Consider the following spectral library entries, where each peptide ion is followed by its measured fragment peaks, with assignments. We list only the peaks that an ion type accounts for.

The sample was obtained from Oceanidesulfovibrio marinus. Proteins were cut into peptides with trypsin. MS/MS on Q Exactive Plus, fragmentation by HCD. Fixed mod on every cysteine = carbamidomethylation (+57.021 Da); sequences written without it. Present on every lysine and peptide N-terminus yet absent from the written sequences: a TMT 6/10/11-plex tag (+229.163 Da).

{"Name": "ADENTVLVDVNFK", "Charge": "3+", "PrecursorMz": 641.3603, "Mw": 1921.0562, "mzs": [230.170,637.387,376.275,760.366,859.435,523.343,851.482,742.356,972.519,328.186,736.454,659.320,185.164,950.552,187.108,213.159,620.360,1186.616,215.103,841.424,545.275,834.455,1063.632,416.232,831.441,214.118,120.081,719.423,732.367], "intensities": [100,49,45,42,40,33,24,21,19,15,15,11,10,10,9,9,9,7,7,7,5,5,5,5,4,4,3,3,3], "ann": ["whole tag","y3","y1","b5","b6","y2","y5","b5-H2O","b7","internal LVD","y4","b4","internal VL-CO","y6","internal VD-CO","internal VL","y3-NH3","b9","internal VD","b6-H2O","b3","y5-NH3","y7","b2","a6","internal VN","imm. F","y4-NH3","a5"]}
Estimated probability: 99%

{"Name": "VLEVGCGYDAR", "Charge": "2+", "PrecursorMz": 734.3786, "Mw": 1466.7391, "mzs": [246.156,230.170,1222.597,175.119,329.238,571.364,301.243,1139.515,136.075,442.322,158.092,670.433,798.316,897.387,1026.430,229.129,727.454,944.507,887.484,1293.628,1107.571,344.157,543.371], "intensities": [100,29,23,22,20,17,11,11,9,8,7,6,6,6,4,4,4,3,3,3,2,2,2], "ann": ["y2","whole tag","b9","y1","b1","b3","a1","y10","imm. Y","b2","y1-NH3","b4","y7","y8","y9","y2-NH3","b5","b7","b6","b10","b8","y3-NH3","a3"]}
Estimated probability: 99%

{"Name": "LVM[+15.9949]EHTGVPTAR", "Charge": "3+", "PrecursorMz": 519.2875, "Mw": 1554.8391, "mzs": [110.072,444.256,600.346,701.394,513.284,175.119,497.954,654.402,428.233,718.401,442.323,507.265,230.170,414.327,410.724,427.229,343.254,525.360,158.092,589.358,478.759,556.807,102.055], "intensities": [100,83,71,67,46,38,37,36,28,21,20,17,17,16,14,14,11,11,10,10,10,9,8], "ann": ["imm. H","y4","y6","y7","p-H2O 3+","y1","p-CH4SO 3+","b4-CH4SO","b5 2+","b4","b2","b7 2+","whole tag","a2","y8-H2O 2+","y4-NH3","b1","b3-CH4SO","y1-NH3","b3","b6 2+","b8 2+","imm. E"]}
Estimated probability: 99%